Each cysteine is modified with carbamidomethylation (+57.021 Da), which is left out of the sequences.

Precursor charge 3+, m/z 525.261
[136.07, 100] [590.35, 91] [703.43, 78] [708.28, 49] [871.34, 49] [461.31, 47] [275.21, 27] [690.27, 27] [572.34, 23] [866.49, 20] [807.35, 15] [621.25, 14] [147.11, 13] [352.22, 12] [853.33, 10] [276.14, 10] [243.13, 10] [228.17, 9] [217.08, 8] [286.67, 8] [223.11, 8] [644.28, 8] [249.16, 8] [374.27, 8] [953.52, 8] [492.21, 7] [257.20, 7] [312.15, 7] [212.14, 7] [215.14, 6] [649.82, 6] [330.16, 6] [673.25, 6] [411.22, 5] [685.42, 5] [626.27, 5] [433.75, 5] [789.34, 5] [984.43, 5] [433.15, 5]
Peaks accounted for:
  147.11 y1
  275.21 y2
  374.27 y3
  461.31 y4
  590.35 y5
  703.43 y6
  352.22 y6++
  866.49 y7
  433.75 y7++
  953.52 y8
  649.82 y11++
  276.14 b2
  492.21 b4
  621.25 b5
  708.28 b6
  871.34 b7
  984.43 b8
  257.20 y2-H2O
  572.34 y5-H2O
  286.67 y5-H2O++
  685.42 y6-H2O
  212.14 b2-CH4SO
  644.28 b6-CH4SO
  690.27 b6-H2O
  807.35 b7-CH4SO
  853.33 b7-H2O
  215.14 internal LE-CO
  217.08 internal TD
  228.17 internal VK
  243.13 internal LE
  312.15 internal LES-H2O
  330.16 internal LES
  433.15 internal TDES
  136.07 Imm-Y
Best hit: M(ox)KTDESYLESVKK (prob. 0.99)
Modifications: oxidation on M1
Theoretical neutral mass: 1572.7705 Da
Explained intensity: 95%
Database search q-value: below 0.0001
Measured neutral mass: 1572.761 Da

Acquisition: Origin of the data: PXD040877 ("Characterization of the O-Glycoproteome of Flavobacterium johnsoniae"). Source species: Flavobacterium johnsoniae UW101. The sample: strain: UW101; material: soluble fraction; extract: SDS-PAGE gel bands, trypsin digest. The digestion used trypsin. Measurements were performed with Orbitrap Fusion Lumos as the instrument.